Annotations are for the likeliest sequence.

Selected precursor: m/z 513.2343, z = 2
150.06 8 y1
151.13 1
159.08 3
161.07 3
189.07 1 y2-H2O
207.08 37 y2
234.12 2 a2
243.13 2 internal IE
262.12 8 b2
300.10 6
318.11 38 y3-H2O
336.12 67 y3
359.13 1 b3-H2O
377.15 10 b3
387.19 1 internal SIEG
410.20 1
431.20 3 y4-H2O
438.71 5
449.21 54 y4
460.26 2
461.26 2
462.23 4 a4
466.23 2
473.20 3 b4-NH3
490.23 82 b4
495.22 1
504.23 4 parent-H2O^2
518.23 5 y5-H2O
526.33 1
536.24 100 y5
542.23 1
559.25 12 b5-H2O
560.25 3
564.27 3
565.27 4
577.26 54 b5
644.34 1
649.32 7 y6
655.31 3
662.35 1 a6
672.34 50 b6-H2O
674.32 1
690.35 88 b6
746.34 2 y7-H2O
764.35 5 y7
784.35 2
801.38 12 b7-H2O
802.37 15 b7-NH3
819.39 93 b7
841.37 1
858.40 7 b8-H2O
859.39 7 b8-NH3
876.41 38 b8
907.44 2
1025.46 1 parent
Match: NFDLSIEGM - 99%
Modified residues: none | Theoretical neutral mass: 1024.4535 Da | Mass error: +0.5 ppm | Bond coverage: 7 of 8 | Order not shown by the fragments: N1-F2

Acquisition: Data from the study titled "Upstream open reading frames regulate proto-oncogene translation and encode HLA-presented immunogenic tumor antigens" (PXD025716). Species of origin: Homo sapiens. Sample conditions: material: CD34-enriched hematopoietic progenitor cells from mobilized blood; clinical group: benign (no hematological malignancy); extract: HLA class I peptides (W6/32 immunoaffinity); method: nano-LC-MS/MS, Orbitrap Fusion Lumos, CID, positive. Measurement was carried out with no protease digestion. Spectra were acquired by CID fragmentation.